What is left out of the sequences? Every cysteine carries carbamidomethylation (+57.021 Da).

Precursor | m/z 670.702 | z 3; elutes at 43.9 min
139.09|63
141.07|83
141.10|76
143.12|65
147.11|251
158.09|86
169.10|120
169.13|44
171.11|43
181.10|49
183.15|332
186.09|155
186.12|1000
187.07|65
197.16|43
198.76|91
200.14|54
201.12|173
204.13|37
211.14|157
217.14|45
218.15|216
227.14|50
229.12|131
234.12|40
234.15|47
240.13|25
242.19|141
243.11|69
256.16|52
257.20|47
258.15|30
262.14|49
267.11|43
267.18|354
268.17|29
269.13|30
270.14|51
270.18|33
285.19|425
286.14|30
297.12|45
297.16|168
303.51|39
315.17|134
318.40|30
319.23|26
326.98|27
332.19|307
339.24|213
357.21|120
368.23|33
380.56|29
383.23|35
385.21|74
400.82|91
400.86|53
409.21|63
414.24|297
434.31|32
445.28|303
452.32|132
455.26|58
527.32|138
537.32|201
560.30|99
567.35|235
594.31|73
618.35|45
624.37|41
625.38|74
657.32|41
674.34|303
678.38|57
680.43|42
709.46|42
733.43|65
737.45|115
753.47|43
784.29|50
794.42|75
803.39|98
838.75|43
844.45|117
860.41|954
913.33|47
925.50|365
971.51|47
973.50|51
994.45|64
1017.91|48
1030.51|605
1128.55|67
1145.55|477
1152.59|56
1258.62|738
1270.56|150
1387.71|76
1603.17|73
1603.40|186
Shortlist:
1. GKVEPLKLDGLGENDLNAK [99%]
Modified residues: none | Formula: C87H148N24O30 | Calculated mass: 2009.0793 Da | Bond coverage: 16 of 18 | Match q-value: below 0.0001 | Precursor neutral mass: 2009.084 Da | Residues the ladder does not order: G1-K2, P5-L6
Peak identities:
147.11,y1+ +K
218.15,y2+ +A
332.19,y3+ +N
445.28,y4+ +L
560.30,y5+ +D
674.34,y6+ +N
803.39,y7+ +E
860.41,y8+ +G
973.50,y9+ +L
1030.51,y10+ +G
1145.55,y11+ +D
1258.62,y12+ +L
186.12,b2+ +GK
285.19,b3+ +V
414.24,b4+ +E
624.37,b6+ +PL
200.14,y2-H2O+
201.12,y2-NH3+
315.17,y3-NH3+
657.32,y6-NH3+
169.10,b2-NH3+
267.18,b3-H2O+
268.17,b3-NH3+
257.20,a3+
143.12,GL-CO internal
158.09,NA-CO internal
171.11,GL internal
183.15,PL-CO internal
186.09,NA internal
187.07,GE internal
211.14,PL internal
229.12,VE internal
242.19,LK internal
286.14,LDG internal
339.24,PLK internal
357.21,KVE internal
452.32,PLKL internal
567.35,PLKLD internal

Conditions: The sample comes from Schistosoma mansoni. Sample details: material: esophageal fragment; time: adult, 45 days after mouse infection. The protease here was trypsin.